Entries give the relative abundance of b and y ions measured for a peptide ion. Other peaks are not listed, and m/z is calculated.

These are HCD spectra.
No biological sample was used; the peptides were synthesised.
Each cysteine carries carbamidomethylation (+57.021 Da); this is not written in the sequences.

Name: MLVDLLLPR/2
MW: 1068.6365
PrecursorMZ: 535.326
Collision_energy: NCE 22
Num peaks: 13
245.132 709 b2
272.172 200 y2
344.200 220 b3
385.256 260 y3
413.263 60 y7++
459.227 60 b4
498.340 310 y4
572.311 80 b5
611.424 80 y5
685.395 90 b6
726.451 629 y6
825.519 999 y7
938.603 90 y8

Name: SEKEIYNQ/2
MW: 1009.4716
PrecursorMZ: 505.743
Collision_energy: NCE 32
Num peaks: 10
147.076 999 y1
217.082 220 b2
261.119 390 y2
345.177 110 b3
424.183 140 y3
474.219 649 b4
587.304 779 b5
750.367 400 b6
794.404 190 y6
864.410 90 b7

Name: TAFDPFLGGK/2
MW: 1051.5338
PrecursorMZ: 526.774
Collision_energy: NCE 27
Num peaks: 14
173.092 799 b2
204.134 20 y2
261.156 100 y3
309.684 140 y6++
320.160 70 b3
374.240 60 y4
435.187 100 b4
440.732 100 y8++
476.250 20 y9++
521.308 30 y5
618.361 929 y6
733.388 380 y7
880.456 999 y8
951.493 80 y9

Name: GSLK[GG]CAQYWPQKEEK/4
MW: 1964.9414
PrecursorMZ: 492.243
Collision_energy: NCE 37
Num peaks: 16
145.061 100 b2
147.113 110 y1
258.145 100 b3
276.155 90 y2
379.706 230 y6++
405.198 90 y3
472.745 30 y7++
500.283 60 b4
533.293 160 y4
554.277 30 y8++
653.825 30 y10++
661.352 80 y5
733.840 20 y11++
758.404 999 y6
944.484 110 y7
1107.547 40 y8

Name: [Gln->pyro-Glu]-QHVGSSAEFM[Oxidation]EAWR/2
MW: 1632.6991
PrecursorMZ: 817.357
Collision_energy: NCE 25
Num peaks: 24
175.119 180 y1
249.098 999 b2
348.167 709 b3
361.198 140 y2
405.188 370 b4
432.235 140 y3
492.220 320 b5
579.252 120 b6
650.289 70 b7
693.311 150 y12++
708.313 160 y5
779.332 260 b8
855.382 290 y6
926.400 110 b9
984.424 300 y7
1055.462 300 y8
1073.436 60 b10
1142.494 420 y9
1202.478 80 b11
1229.526 190 y10
1273.515 90 b12
1286.547 619 y11
1385.615 210 y12
1459.595 50 b13

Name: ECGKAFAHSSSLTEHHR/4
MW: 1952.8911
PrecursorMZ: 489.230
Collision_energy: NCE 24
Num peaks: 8
175.119 200 y1
225.122 400 y3++
312.178 200 y2
397.527 400 y10+++
449.237 200 y3
483.741 400 y8++
527.257 999 y9++
555.613 999 y15+++

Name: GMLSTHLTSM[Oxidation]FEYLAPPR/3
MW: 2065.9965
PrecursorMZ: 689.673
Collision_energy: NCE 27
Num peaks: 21
175.119 60 y1
189.069 110 b2
369.224 819 y3
440.262 999 y4
538.249 70 b10++
553.346 559 y5
611.783 110 b11++
676.305 350 b12++
716.409 629 y6
740.376 80 b7
757.836 130 b13++
814.378 70 b14++
841.424 110 b8
845.452 100 y7
928.456 50 b9
939.975 110 y16++
992.520 100 y8
1075.491 190 b10
1222.559 90 b11
1351.602 180 b12
1514.665 100 b13

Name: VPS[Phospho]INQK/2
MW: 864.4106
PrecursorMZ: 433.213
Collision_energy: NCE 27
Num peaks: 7
147.113 70 y1
197.128 40 b2
383.678 999 y6++
389.214 30 y3
502.298 20 y4
669.297 40 y5
766.349 60 y6

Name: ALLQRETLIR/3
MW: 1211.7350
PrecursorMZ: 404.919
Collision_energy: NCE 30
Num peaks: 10
175.119 90 y1
185.128 60 b2
288.203 20 y2
394.243 30 y6++
401.287 20 y3
458.272 220 y7++
502.335 30 y4
514.814 999 y8++
571.356 170 y9++
631.377 30 y5

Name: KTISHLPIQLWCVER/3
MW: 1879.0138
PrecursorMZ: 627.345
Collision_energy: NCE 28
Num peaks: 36
175.119 108 y1
230.150 15 b2
282.134 31 y4++
284.166 61 b5++
304.162 61 y2
340.708 123 b6++
343.234 15 b3
375.174 154 y5++
389.235 292 b7++
403.230 138 y3
431.716 77 y6++
445.777 292 b8++
495.745 31 y7++
509.806 599 b9++
563.261 630 y4
566.348 384 b10++
567.325 292 b5
600.813 676 y9++
657.355 138 y10++
659.388 92 b11++
680.409 645 b6
725.885 46 y11++
739.403 46 b12++
749.340 999 y5
769.401 77 y12++
777.462 15 b7
825.943 108 y13++
862.424 722 y6
876.467 277 y14++
890.546 169 b8
990.483 615 y7
1018.604 108 b9
1103.567 92 y8
1131.688 92 b10
1200.619 338 y9
1313.703 31 y10

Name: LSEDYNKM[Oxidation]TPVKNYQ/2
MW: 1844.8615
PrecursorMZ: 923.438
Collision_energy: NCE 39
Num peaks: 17
147.076 999 y1
201.123 629 b2
310.140 689 y2
330.166 90 b3
424.183 70 y3
445.193 519 b4
552.278 729 y4
608.256 120 b5
651.346 90 y5
722.299 140 b6
748.399 480 y6
768.872 30 b13++
849.446 120 y7
850.394 120 b7
996.482 30 y8
997.430 50 b8
1098.477 70 b9